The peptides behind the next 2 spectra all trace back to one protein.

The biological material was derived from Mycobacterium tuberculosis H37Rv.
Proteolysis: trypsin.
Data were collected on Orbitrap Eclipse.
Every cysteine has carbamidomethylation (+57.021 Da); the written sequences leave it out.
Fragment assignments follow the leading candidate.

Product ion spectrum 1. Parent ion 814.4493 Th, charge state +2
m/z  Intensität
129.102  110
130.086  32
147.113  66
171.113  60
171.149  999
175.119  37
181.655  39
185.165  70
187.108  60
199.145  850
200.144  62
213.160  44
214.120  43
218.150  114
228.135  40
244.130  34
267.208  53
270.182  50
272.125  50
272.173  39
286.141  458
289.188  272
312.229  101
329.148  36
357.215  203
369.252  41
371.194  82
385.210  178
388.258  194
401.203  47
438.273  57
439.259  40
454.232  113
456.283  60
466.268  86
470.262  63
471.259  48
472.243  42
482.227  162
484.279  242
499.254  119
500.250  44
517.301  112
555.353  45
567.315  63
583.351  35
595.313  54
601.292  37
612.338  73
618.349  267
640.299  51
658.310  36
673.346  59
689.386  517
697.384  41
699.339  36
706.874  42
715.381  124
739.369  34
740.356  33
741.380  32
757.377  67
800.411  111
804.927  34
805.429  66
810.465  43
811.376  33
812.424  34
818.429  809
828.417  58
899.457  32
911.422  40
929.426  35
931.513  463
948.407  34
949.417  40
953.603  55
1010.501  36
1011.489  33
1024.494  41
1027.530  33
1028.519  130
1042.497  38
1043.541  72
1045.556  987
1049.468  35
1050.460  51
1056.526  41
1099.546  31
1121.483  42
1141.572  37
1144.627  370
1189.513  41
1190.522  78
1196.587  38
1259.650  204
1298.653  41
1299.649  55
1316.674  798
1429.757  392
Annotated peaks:
mz,ion
129.102,y1-H2O
130.086,y1-NH3
147.113,y1
171.113,int. LG
171.149,a2
185.165,int. VL-CO
199.145,b2
213.160,int. VL
214.120,int. VN
218.150,y2
228.135,int. NL
270.182,int. VLG
272.125,int. GDV
286.141,int. LGD
289.188,y3
312.229,b3
329.148,int. DVN
369.252,b4
371.194,int. EVAA
385.210,int. VLGD
388.258,y4
401.203,y8-NH3 2+
456.283,a5
466.268,b5-H2O
484.279,b5
517.301,y5
555.353,a6
583.351,b6
618.349,y6
689.386,y7
697.384,b7
706.874,y14-NH3 2+
715.381,y14 2+
800.411,y8-H2O
818.429,y8
931.513,y9
1045.556,y10
1144.627,y11
1259.650,y12
1298.653,y13-H2O
1299.649,y13-NH3
1316.674,y13
1429.757,y14
First choice: VVLGDVNLEATEVAAK (confident, 99%)

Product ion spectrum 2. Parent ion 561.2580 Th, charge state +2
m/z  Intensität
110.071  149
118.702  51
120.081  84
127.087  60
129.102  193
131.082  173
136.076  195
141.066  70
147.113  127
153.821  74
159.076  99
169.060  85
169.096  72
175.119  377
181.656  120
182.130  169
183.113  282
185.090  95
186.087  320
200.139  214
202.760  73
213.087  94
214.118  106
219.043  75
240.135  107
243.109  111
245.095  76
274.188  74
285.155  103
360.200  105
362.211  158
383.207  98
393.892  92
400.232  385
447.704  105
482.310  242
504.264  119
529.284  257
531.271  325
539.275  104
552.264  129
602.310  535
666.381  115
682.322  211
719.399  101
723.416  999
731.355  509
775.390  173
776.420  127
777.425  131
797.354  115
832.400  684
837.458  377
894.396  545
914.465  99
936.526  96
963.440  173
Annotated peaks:
mz,ion
131.082,a2
141.066,b2-H2O
159.076,b2
175.119,y1
383.207,y3-NH3
400.232,y3
531.271,y4
602.310,y5
731.355,y6
832.400,y7
963.440,y8
First choice: SAMTEAMPQR (confident, 99%)
Another precursor seems to contribute: ANVNPGSPPLR [z=2] - b2 186.087, b3 285.155, y4 482.310, y7 723.416, y8 837.458, y9 936.526

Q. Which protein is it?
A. Uncharacterized oxidoreductase Rv1350 (fabG2, P9WGR9).

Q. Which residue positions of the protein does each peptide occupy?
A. VVLGDVNLEATEVAAK (34-49), SAMTEAMPQR (190-199).

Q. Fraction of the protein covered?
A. 26 of its 247 residues (11%).